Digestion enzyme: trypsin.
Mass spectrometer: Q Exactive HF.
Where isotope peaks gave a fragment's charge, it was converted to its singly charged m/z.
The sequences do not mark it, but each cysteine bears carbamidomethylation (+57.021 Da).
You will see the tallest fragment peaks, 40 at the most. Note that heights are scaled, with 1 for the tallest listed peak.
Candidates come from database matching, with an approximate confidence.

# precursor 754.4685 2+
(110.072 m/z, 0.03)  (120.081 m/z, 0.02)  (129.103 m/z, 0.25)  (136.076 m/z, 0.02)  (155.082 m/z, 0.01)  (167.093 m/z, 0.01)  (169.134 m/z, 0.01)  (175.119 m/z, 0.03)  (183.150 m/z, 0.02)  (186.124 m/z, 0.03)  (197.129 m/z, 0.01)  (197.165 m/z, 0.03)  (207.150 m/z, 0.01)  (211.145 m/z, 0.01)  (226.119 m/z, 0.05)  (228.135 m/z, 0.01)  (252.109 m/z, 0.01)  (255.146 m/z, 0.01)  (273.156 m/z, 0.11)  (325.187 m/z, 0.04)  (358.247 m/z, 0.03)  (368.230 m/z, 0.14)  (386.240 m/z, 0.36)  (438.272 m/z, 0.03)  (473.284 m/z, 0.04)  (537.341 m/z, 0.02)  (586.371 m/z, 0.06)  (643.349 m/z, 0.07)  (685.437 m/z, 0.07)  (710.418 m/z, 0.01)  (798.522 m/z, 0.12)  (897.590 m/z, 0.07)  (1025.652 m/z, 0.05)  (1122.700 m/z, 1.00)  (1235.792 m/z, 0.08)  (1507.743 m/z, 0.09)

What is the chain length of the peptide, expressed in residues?
15 residues in total.

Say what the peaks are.
175.119: y1 +R, 473.284: y5, 586.371: y6 +I, 685.437: y7 +V, 798.522: y8 +L, 897.590: y9 +V, 1025.652: y10 +Q, 1122.700: y11 +P, 1235.792: y12 +L, 273.156: b3 +SGK, 386.240: b4 +L, 710.418: b7 +PQV, 255.146: b3-18, 368.230: b4-18, 358.247: a4, 183.150: internal-LP-28, 186.124: internal-GK, 211.145: internal-LP, 226.119: internal-PQ, 228.135: internal-QV, 325.187: internal-PQV, 438.272: internal-LPQV, 537.341: internal-PQVLV

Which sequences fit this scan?
SGKLPQVLVIGALGR
Probability: 0.99

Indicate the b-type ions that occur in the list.
b3, b4 and b7.